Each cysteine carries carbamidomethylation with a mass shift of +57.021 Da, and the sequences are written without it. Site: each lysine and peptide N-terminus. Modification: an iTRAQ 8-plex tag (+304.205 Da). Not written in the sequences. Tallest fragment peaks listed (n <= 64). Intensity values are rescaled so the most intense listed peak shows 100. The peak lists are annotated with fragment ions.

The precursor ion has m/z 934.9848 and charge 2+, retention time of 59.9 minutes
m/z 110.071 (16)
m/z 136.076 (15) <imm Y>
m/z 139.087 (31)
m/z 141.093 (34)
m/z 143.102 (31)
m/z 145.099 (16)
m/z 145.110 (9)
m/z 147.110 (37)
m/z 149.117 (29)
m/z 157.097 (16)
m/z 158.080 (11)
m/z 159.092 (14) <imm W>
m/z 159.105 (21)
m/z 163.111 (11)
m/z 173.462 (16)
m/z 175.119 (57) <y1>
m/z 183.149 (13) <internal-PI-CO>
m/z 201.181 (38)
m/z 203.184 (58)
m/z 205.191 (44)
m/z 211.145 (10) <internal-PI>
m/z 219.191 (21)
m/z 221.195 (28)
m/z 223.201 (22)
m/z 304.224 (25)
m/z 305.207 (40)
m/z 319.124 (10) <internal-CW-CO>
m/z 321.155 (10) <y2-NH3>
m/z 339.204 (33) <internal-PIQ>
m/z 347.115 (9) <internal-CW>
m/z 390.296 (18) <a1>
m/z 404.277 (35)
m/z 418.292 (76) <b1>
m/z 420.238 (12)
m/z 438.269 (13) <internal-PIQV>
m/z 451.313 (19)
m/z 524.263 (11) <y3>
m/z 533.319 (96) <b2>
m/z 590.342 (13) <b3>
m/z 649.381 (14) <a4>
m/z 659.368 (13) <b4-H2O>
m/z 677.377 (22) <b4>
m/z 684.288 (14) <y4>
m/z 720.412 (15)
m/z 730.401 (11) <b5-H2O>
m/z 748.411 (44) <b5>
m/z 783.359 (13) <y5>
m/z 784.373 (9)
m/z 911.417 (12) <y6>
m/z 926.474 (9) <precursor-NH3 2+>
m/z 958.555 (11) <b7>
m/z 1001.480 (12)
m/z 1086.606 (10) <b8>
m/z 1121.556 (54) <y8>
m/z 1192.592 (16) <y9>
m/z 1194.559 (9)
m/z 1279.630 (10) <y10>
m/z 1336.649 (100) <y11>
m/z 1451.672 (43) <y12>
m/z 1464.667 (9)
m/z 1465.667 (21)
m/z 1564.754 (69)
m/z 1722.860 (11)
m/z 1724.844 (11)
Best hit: LN[Deamidated]GSAPIQVCWYR - 99%
PTMs: deamidation on N2 | Explained intensity: 50% | Backbone bonds with an ion: 10 of 12 | Residues whose order the peaks leave open: P6-I7, W11-Y12

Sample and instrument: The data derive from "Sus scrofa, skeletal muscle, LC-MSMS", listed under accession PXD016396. Biological source: Sus scrofa domesticus. The sample: run type: fraction series; strain: Duroc x Landrace x Large White crossbred; material: longissimus dorsi skeletal muscle; multiplexed diets: control (1.31% lysine), lysine deficiency (0.83% lysine), lysine rescue, pooled reference; fraction: 8. The peptides result from digestion with trypsin. Mass spectrometer: Orbitrap Fusion. Fragmentation method: HCD.